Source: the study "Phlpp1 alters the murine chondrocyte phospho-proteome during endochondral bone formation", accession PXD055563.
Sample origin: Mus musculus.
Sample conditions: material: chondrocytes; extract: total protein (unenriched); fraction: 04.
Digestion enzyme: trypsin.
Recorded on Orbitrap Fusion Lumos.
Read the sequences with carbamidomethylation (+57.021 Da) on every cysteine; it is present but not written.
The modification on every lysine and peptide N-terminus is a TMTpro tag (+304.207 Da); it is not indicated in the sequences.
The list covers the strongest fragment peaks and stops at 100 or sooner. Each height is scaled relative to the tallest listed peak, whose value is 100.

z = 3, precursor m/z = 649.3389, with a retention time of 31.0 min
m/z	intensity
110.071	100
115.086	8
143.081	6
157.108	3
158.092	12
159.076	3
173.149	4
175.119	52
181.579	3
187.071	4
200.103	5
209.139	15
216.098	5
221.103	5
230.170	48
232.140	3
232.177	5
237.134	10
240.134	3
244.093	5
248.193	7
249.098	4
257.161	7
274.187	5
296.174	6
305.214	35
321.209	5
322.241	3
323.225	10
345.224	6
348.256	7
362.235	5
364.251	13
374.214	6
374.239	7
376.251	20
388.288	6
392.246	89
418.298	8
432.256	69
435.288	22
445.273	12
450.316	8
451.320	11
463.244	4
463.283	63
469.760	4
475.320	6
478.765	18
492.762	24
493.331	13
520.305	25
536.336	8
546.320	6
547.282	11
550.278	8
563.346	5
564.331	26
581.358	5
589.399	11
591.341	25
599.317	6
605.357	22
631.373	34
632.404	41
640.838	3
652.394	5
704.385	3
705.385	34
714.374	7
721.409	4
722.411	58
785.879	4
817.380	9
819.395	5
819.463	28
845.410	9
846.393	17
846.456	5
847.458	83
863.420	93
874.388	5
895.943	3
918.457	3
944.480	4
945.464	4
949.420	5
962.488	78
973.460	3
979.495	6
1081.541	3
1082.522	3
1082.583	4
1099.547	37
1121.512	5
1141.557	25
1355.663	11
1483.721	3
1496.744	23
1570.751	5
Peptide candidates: unidentified